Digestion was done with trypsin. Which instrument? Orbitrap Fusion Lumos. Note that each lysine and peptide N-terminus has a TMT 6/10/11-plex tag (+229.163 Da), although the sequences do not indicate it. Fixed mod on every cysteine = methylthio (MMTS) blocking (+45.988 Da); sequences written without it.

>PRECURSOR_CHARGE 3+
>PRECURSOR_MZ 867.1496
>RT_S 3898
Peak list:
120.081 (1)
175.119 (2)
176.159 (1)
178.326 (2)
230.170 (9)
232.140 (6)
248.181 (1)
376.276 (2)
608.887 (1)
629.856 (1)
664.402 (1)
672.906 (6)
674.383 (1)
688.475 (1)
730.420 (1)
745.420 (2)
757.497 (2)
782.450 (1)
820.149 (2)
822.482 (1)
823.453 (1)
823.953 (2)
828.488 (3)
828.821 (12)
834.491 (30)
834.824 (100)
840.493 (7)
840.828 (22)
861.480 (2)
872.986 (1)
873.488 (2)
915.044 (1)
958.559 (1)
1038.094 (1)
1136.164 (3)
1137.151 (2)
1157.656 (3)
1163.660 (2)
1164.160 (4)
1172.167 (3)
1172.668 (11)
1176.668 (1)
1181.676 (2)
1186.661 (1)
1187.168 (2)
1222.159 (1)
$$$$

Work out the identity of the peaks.
175.119,y1
230.170,cleaved tag
232.140,y2
672.906,y10^2
674.383,y6
688.475,b2
730.420,y11^2
745.420,y7
757.497,b3-98
822.482,b9-98^2
823.453,y13^2
823.953,y13^2 isotope
834.491,parent-98^3
840.493,y8-18
861.480,parent-17^3
872.986,y14^2
873.488,y14^2 isotope
1157.656,b7-98

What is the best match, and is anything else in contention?
TKS(ph)VGEDEKLASLLEGR
Estimated confidence: 0.95